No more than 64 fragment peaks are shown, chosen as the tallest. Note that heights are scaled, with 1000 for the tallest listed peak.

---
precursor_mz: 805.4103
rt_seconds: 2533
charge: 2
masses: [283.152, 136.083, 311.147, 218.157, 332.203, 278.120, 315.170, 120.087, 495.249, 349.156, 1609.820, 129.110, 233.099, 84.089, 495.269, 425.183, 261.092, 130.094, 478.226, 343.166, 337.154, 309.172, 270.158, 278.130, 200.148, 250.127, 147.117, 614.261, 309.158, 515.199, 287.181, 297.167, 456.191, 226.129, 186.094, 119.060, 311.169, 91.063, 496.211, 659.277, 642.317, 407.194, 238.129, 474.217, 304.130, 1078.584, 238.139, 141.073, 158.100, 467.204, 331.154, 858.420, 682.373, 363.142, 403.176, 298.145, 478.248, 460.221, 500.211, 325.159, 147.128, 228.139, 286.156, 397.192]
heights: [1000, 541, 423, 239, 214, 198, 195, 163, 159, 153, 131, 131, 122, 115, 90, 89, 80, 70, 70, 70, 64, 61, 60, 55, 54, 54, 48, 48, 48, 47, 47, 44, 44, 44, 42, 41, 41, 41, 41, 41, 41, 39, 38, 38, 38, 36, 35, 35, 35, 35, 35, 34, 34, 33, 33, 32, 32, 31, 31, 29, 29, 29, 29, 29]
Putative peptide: MDREQVVALQHQR
Reliability: 90%
Other candidates: none in contention
Mass error: -5.8 ppm
Intensity explained: 5%
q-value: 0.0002
Residues whose order the peaks leave open: M1-D2, E4-V7, A8-R13
Ion assignments:
| m/z | ion |
|---|---|
| 682.373 | y11^2 |
| 403.176 | b3 +MDR |
| 858.420 | b7 |
| 286.156 | y2-17 |
| 515.199 | b4-17 |
| 1609.820 | parent |

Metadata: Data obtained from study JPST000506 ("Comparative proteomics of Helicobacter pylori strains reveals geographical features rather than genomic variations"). Conditions of this sample: organism: Helicobacter pylori. The protease here was trypsin.